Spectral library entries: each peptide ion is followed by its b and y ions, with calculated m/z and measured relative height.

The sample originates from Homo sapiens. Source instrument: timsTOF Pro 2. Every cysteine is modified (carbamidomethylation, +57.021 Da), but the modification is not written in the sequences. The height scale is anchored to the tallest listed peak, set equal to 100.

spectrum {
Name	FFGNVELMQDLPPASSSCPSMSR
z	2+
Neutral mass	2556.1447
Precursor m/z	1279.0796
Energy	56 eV
# m/z (Th)	Relative intensity	ion
577.28	100	y(5)
694.32	77	b(6)
911.37	44	y(8)
998.40	77	y(9)
1263.55	43	y(12)
1376.63	58	y(13)
}

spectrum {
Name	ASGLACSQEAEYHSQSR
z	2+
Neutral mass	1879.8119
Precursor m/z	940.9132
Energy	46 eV
# m/z (Th)	Relative intensity	ion
477.24	78	y(4)
560.25	53	b(6)
614.30	55	y(5)
777.36	100	y(6)
977.44	35	y(8)
1106.49	57	y(9)
1321.58	20	y(11)
1481.61	36	y(12)
}

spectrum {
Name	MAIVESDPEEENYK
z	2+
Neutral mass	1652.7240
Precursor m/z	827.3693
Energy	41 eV
# m/z (Th)	Relative intensity	ion
316.17	100	b(3)
415.24	55	b(4)
424.22	44	y(3)
544.28	52	b(5)
553.26	28	y(4)
631.31	51	b(6)
682.30	54	y(5)
746.34	40	b(7)
811.35	70	y(6)
843.39	36	b(8)
908.40	37	y(7)
972.43	49	b(9)
1023.43	65	y(8)
1110.46	52	y(9)
1239.50	27	y(10)
1338.57	39	y(11)
1451.65	27	y(12)
}

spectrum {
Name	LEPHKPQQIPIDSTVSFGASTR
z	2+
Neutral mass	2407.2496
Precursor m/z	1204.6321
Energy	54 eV
# m/z (Th)	Relative intensity	ion
340.19	74	b(3)
477.25	57	b(4)
605.34	100	b(5)
725.36	49	y(7)
958.51	70	b(8)
1012.51	64	y(10)
1071.59	34	b(9)
1337.67	43	y(13)
}

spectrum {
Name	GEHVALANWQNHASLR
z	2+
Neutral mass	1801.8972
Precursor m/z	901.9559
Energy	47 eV
# m/z (Th)	Relative intensity	ion
324.13	95	b(3)
423.20	100	b(4)
446.27	71	y(4)
494.24	82	b(5)
607.32	35	b(6)
678.36	69	b(7)
697.37	58	y(6)
792.40	23	b(8)
825.43	58	y(7)
1011.51	48	y(8)
1106.54	49	b(10)
1125.55	26	y(9)
1196.59	26	y(10)
1220.58	10	b(11)
1309.68	37	y(11)
1380.71	49	y(12)
1479.78	27	y(13)
}

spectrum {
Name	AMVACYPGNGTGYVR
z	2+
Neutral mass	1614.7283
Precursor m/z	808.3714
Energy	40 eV
# m/z (Th)	Relative intensity	ion
203.08	32	b(2)
302.15	37	b(3)
373.19	38	b(4)
494.27	33	y(4)
533.22	26	b(5)
652.34	39	y(6)
696.28	26	b(6)
766.38	42	y(7)
823.41	20	y(8)
920.46	100	y(9)
1083.52	36	y(10)
1243.55	25	y(11)
}

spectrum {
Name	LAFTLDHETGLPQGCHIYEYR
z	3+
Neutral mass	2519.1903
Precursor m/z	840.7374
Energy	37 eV
# m/z (Th)	Relative intensity	ion
630.29	65	y(4)
661.36	27	b(6)
661.80	77	y(10)^2+
743.37	48	y(5)
797.38	58	y(13)^2+
861.90	100	y(14)^2+
880.43	62	y(6)
1044.48	53	y(17)^2+
1095.01	49	y(18)^2+
1097.48	41	y(8)
1198.61	64	b(11)
1322.59	38	y(10)
}

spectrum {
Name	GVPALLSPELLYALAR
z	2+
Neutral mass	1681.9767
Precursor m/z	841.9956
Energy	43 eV
# m/z (Th)	Relative intensity	ion
325.19	62	b(4)
359.24	54	y(3)
430.28	42	y(4)
438.27	57	b(5)
551.36	51	b(6)
593.34	37	y(5)
638.39	67	b(7)
706.42	5	y(6)
819.51	36	y(7)
948.55	35	y(8)
1045.60	44	y(9)
1132.64	100	y(10)
1245.72	45	y(11)
1358.80	35	y(12)
1526.89	32	y(14)
}

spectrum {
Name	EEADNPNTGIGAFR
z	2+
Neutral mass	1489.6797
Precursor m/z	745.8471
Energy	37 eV
# m/z (Th)	Relative intensity	ion
322.19	14	y(2)
330.13	41	b(3)
393.22	42	y(3)
445.16	20	b(4)
450.25	33	y(4)
559.20	50	b(5)
563.33	23	y(5)
620.35	31	y(6)
656.25	26	b(6)
721.40	28	y(7)
770.30	37	b(7)
835.44	36	y(8)
932.49	100	y(9)
1046.54	40	y(10)
1161.56	20	y(11)
1169.51	16	b(12)
1232.60	12	y(12)
1316.58	19	b(13)
}

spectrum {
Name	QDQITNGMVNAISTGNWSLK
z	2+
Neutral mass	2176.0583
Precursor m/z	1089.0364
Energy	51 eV
# m/z (Th)	Relative intensity	ion
372.15	9	b(3)
533.31	37	y(4)
586.28	97	b(5)
704.37	51	y(6)
757.35	61	b(7)
805.42	53	y(7)
892.45	47	y(8)
987.46	100	b(9)
1005.54	56	y(9)
1172.54	75	b(11)
}

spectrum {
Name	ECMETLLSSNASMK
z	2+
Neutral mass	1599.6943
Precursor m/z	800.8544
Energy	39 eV
# m/z (Th)	Relative intensity	ion
290.08	88	b(2)
365.19	41	y(3)
421.12	41	b(3)
436.22	65	y(4)
550.16	47	b(4)
550.27	32	y(5)
637.30	68	y(6)
651.21	35	b(5)
724.33	62	y(7)
764.30	46	b(6)
837.41	100	y(8)
950.50	21	y(9)
1051.55	27	y(10)
1165.49	57	b(10)
1180.59	36	y(11)
1311.63	32	y(12)
}

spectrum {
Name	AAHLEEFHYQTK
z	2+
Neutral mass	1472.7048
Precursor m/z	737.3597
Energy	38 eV
# m/z (Th)	Relative intensity	ion
280.14	100	b(3)
393.22	56	b(4)
522.27	71	b(5)
539.28	52	y(4)
651.31	58	b(6)
676.34	66	y(5)
798.38	61	b(7)
823.41	48	y(6)
935.44	46	b(8)
952.45	67	y(7)
1081.49	30	y(8)
1098.50	32	b(9)
1194.58	35	y(9)
}